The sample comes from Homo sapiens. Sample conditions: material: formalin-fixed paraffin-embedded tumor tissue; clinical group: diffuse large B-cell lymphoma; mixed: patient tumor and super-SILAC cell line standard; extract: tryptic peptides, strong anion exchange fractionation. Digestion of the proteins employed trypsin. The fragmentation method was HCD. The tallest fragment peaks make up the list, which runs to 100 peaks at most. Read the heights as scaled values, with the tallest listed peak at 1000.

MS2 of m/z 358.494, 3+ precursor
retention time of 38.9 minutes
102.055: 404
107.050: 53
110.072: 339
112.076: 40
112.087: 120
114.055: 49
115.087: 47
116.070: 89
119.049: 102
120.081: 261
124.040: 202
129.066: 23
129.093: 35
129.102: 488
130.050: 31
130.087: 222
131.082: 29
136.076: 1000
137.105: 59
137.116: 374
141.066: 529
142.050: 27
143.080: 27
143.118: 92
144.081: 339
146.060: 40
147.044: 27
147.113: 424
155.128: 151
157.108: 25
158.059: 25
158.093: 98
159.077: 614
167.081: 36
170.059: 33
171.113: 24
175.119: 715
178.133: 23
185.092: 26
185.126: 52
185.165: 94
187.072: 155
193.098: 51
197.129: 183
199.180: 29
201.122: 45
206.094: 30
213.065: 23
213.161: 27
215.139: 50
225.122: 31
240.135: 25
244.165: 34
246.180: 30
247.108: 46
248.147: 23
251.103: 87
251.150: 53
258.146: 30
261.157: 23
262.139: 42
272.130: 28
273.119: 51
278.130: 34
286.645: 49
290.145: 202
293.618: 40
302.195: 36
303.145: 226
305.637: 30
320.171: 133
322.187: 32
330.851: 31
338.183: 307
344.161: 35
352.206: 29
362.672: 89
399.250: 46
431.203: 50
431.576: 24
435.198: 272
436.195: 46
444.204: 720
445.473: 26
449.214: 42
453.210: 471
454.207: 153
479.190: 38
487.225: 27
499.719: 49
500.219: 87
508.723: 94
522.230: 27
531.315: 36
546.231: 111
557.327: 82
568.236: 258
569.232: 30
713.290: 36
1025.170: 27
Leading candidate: GEYRDYDR (99%)
Matched intensity: 43%
Observed mass: 1072.460 Da
Residues whose order the peaks leave open: none
Annotation: 102.055 = immonium E | 112.087 = immonium R-NH3 | 136.076 = immonium Y | 157.108 = y1-H2O | 158.093 = y1-NH3 | 159.077 = a2 | 175.119 = y1 | 187.072 = b2 | 273.119 = y2-NH3 | 290.145 = y2 | 362.672 = y5^2 | 431.203 = internal EYR-H2O | 435.198 = y3-H2O | 444.204 = y6^2 | 449.214 = internal EYR | 453.210 = y3 | 499.719 = y7-H2O^2 | 508.723 = y7^2 | 568.236 = y4